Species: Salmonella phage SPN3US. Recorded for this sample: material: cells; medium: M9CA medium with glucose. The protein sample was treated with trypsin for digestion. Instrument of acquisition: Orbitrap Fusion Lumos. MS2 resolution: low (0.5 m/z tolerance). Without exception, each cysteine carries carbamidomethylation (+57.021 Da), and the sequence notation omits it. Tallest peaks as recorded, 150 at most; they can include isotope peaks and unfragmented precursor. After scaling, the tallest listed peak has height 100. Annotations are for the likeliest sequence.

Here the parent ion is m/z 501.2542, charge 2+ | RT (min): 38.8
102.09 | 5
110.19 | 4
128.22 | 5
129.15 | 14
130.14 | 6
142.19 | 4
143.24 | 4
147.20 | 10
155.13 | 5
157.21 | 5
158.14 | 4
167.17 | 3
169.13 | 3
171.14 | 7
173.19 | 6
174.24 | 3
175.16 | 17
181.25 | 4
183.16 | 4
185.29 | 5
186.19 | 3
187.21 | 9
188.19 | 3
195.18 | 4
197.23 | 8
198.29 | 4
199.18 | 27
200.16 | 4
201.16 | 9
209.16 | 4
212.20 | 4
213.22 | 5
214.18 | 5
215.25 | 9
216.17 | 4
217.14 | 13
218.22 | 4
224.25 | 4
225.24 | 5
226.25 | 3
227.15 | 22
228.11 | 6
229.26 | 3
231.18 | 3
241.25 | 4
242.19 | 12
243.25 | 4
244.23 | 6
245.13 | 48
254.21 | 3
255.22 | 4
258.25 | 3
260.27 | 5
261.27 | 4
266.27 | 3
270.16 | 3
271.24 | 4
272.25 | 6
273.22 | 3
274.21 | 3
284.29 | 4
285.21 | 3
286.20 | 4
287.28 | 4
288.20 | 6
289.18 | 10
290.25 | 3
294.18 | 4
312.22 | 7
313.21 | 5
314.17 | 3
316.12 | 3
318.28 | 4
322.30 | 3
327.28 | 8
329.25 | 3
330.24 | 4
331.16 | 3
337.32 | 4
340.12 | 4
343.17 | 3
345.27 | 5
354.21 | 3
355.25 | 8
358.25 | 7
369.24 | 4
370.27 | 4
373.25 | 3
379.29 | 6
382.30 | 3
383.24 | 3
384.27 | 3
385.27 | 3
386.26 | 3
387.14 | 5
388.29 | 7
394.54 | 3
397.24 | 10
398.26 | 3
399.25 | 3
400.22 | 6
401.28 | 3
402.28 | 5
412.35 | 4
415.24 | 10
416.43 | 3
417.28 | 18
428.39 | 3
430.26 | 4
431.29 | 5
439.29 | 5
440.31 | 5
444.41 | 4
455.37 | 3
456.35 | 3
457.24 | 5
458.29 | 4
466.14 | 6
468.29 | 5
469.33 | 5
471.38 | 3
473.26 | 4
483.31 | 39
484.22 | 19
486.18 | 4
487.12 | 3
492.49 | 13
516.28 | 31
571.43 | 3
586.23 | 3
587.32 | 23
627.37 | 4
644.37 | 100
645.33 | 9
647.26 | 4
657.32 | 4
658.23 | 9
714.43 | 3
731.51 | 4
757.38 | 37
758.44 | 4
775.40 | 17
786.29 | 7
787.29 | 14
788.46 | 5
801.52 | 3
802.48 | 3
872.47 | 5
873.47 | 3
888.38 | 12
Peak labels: 175.16 is y1; 215.25 is a2 or y2-NH3; 340.12 is b3-H2O; 345.27 is y3; 397.24 is b4-H2O; 415.24 is b4; 416.43 is b4 M+1; 492.49 is precursor-H2O++; 587.32 is y5; 644.37 is y6; 645.33 is y6 M+1; 657.32 is b6
Candidate: QNDGIELGR (98%)
PTMs: none; Formula: C40H68N14O16; Share of listed intensity explained: 19%; Bonds covered: 4 of 8; Measured neutral mass: 1000.494 Da; Stretches of unproven order: Q1-D3, I5-E6, L7-G8